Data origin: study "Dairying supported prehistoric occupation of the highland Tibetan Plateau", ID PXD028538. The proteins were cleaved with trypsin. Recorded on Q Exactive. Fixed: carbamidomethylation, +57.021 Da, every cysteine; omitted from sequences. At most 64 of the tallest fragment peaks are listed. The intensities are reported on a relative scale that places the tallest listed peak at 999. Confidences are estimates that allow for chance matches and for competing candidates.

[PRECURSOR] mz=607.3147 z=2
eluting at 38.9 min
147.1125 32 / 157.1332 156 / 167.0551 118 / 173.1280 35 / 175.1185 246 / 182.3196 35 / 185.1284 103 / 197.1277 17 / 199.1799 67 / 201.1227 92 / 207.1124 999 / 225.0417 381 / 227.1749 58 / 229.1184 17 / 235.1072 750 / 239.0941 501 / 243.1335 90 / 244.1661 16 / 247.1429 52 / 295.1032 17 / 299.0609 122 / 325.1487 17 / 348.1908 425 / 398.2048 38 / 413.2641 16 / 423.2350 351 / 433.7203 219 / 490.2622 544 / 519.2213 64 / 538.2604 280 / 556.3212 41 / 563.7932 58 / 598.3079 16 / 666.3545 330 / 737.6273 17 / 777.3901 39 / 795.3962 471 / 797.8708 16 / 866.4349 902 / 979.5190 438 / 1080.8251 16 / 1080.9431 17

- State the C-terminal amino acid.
  R = arginine.

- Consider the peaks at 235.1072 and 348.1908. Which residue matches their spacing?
  The gap amounts to 113.0836; the matching residue is leucine or isoleucine (L/I) at residue mass 113.0841.

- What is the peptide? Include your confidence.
  SFLAEKDFTR (confidence 99%)

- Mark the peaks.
  internal-LA-28 157.13, y1 175.12, internal-LA 185.13, a2 207.11, b2 235.11, b3 348.19, y6^2 398.20, y3 423.24, y7^2 433.72, y8^2 490.26, y4 538.26, y9^2 563.79, parent-18^2 598.31, y5 666.35, y6-18 777.39, y6 795.40, y7 866.43, y8 979.52

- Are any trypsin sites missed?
  Count: 1. Location: after K6.

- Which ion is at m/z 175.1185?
  m/z 175.1185 is labelled y1, which refers to the last residue (R), charge 1+.

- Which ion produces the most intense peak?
  mz=207.1124; ion=a2; description=the first 2 residues (SF), charge 1+, minus CO

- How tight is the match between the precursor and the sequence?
  Theoretical m/z 607.3142; mass error +0.8 ppm.